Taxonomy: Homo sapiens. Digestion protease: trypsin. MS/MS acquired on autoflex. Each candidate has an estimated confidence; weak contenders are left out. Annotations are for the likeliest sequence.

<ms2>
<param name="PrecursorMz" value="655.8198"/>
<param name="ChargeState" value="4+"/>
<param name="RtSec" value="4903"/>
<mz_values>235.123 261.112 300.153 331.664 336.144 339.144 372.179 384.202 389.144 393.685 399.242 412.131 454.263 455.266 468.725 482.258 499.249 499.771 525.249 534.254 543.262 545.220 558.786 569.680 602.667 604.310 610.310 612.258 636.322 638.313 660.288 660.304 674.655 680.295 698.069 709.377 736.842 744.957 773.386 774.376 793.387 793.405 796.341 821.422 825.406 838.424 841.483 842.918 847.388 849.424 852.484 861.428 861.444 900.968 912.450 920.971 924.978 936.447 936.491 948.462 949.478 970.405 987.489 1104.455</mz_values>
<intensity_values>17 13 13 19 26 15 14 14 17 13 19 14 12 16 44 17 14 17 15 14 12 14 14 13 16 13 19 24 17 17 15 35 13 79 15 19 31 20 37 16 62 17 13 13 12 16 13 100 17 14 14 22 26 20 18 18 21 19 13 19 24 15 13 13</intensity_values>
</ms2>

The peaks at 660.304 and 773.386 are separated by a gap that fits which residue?
A gap of 113.082 fits leucine or isoleucine (L/I), residue mass 113.084.

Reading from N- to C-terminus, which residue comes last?
It is histidine (H).

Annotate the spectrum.
636.322 y5 | 861.444 y7 | 948.462 y8 | 543.262 y9(2+) | 680.295 y11(2+) | 736.842 y12(2+) | 793.387 y13(2+) | 842.918 y14(2+) | 774.376 y19(3+) | 300.153 b3 | 660.304 b6 | 773.386 b7 | 936.447 b8 | 372.179 y3-H2O | 534.254 y9-H2O(2+) | 482.258 b5-H2O | 384.202 VFH internal

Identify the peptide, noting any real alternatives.
#1 IDALSC[Carbamidomethyl]LYVILC[Carbamidomethyl]NHSPQVFHPH, confident, 99%